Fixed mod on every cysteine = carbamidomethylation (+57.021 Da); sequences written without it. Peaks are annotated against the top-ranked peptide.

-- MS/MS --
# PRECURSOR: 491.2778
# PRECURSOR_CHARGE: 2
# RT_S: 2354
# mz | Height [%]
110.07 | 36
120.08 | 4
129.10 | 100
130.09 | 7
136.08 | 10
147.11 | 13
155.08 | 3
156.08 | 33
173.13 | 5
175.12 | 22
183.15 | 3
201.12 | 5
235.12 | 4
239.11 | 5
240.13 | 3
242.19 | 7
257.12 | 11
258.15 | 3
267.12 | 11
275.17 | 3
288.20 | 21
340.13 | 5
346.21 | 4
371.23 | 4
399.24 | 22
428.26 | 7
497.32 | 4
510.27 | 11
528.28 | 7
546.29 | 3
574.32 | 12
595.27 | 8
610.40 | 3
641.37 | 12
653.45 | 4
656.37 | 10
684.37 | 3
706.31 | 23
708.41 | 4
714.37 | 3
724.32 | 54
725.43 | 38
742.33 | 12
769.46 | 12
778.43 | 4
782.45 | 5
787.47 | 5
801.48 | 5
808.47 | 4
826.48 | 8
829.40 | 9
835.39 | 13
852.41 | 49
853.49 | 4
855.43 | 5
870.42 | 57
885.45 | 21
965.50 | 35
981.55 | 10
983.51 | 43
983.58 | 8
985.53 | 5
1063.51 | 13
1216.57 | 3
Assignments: 156.08 = y1, 257.12 = y2, 497.32 = b4, 610.40 = b5, 725.43 = b6, 826.48 = b7, 239.11 = y2-H2O, 708.41 = b6-NH3, 808.47 = b7-H2O, 981.55 = parent, 110.07 = imm(H)
Interpretation: RQVIIDTH - fairly confident, 95%
Elemental formula: C42H72N14O13
Theoretical neutral mass: 980.5403 Da
Matched intensity: 18%
Observed mass: 980.541 Da
Specificity: one end was not made by the enzyme
Order taken from the database: R1-I4

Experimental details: Digestion of the proteins employed trypsin. What were the spectra measured on? Orbitrap Exploris 480.